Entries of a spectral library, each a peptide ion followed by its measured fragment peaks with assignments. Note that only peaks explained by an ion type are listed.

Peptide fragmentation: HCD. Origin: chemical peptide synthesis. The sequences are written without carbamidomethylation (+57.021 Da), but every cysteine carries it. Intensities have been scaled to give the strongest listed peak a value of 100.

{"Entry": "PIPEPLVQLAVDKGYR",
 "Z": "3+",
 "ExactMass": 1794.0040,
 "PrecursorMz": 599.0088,
 "peakList": {"175.119": [3, "y1"],"183.149": [100, "a2"],"199.108": [24, "int(PE-CO)"],"211.144": [39, "b2"],"227.103": [29, "int(PE)"],"228.135": [3, "int(VQ)"],"310.213": [11, "int(PLV)"],"324.155": [5, "int(PEP)"],"341.221": [2, "int(LVQ)"],"369.202": [1, "y6^2"],"395.204": [6, "y3"],"404.719": [1, "y7^2"],"409.243": [3, "a4"],"437.240": [10, "b4"],"438.274": [8, "int(PLVQ)"],"461.261": [2, "y8^2"],"516.288": [2, "b5-H2O"],"516.782": [4, "y9-NH3^2"],"523.298": [20, "y4"],"525.292": [4, "y9^2"],"528.964": [4, "y14^3"],"536.309": [6, "int(PEPLV)"],"551.357": [4, "int(PLVQL)"],"574.826": [12, "y10^2"],"622.395": [3, "int(PLVQLA)"],"631.368": [5, "y11^2"],"638.327": [9, "y5"],"647.375": [2, "b6"],"664.367": [4, "int(PEPLVQ)"],"670.889": [1, "y12-H2O^2"],"671.383": [3, "y12-NH3^2"],"679.894": [73, "y12^2"],"735.410": [4, "y13-H2O^2"],"737.396": [9, "y6"],"744.416": [3, "y13^2"],"792.943": [15, "y14^2"],"808.432": [18, "y7"],"921.517": [12, "y8"],"1031.567": [1, "y9-H2O"],"1032.553": [4, "y9-NH3"],"1049.576": [16, "y9"],"1148.646": [9, "y10"],"1261.725": [1, "y11"],"1358.783": [7, "y12"]}}
Match confidence: very strong, 99%

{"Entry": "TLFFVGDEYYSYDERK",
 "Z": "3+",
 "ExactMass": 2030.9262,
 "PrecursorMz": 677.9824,
 "peakList": {"120.081": [27, "F immonium"],"129.102": [2, "y1-H2O"],"136.076": [6, "Y immonium"],"187.144": [100, "a2"],"215.139": [39, "b2"],"219.150": [6, "int(FV-CO)"],"233.164": [2, "int(LF-CO)"],"247.144": [3, "int(FV)"],"261.159": [2, "int(LF)"],"265.118": [2, "int(EY-CO)"],"267.149": [25, "int(FF-CO)"],"272.125": [2, "int(VGD)"],"293.113": [2, "int(EY)"],"295.144": [23, "int(FF)"],"302.098": [5, "int(GDE)"],"303.215": [4, "y2"],"304.163": [2, "int(FVG)"],"362.207": [10, "b3"],"394.213": [3, "int(FFV)"],"401.168": [3, "int(VGDE)"],"419.194": [2, "int(FVGD)"],"432.256": [11, "y3"],"465.162": [2, "int(GDEY)"],"547.282": [5, "y4"],"562.255": [3, "y8^2"],"626.780": [4, "y9^2"],"684.291": [5, "y10^2"],"710.349": [6, "y5"],"712.802": [34, "y11^2"],"762.336": [43, "y12^2"],"797.378": [19, "y6"],"826.867": [2, "y13-H2O^2"],"835.872": [31, "y13^2"],"900.394": [2, "y14-H2O^2"],"909.406": [48, "y14^2"],"960.442": [19, "y7"],"1123.505": [12, "y8"],"1252.548": [5, "y9"],"1367.566": [3, "y10"],"1424.593": [14, "y11"],"1523.675": [6, "y12"]}}
Match confidence: very strong, 99%

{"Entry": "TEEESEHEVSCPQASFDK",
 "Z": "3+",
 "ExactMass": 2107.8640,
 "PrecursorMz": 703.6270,
 "peakList": {"110.071": [9, "H immonium"],"129.102": [6, "y1-H2O"],"130.086": [5, "y1-NH3"],"133.043": [12, "C(cam) immonium"],"147.113": [10, "y1"],"159.076": [4, "int(AS)"],"203.102": [100, "a2"],"213.086": [8, "b2-H2O"],"226.118": [14, "int(PQ)"],"231.097": [63, "b2"],"241.082": [4, "int(EE-H2O)"],"259.092": [6, "int(EE)"],"262.139": [15, "y2"],"267.108": [8, "int(EH)"],"297.155": [5, "int(PQA)"],"360.139": [8, "b3"],"366.177": [5, "int(HEV)"],"396.697": [20, "y7^2"],"409.207": [12, "y3"],"483.181": [8, "int(ESEH)"],"486.181": [8, "b8^2"],"496.239": [23, "y4"],"567.277": [27, "y5"],"646.282": [8, "int(PQASFD)"],"678.309": [7, "y6-NH3"],"774.378": [4, "y7-H2O"],"792.387": [64, "y7"],"810.850": [6, "y14^2"],"842.314": [5, "b7"],"866.861": [5, "y15-NH3^2"],"875.372": [6, "y15^2"],"930.888": [16, "y16-H2O^2"],"939.894": [29, "y16^2"],"952.414": [10, "y8"],"971.357": [10, "b8"],"1004.415": [4, "y17^2"],"1039.448": [26, "y9"],"1070.415": [9, "b9"],"1138.518": [12, "y10"],"1157.457": [4, "b10"],"1267.559": [9, "y11"]}}
Match confidence: very strong, 99%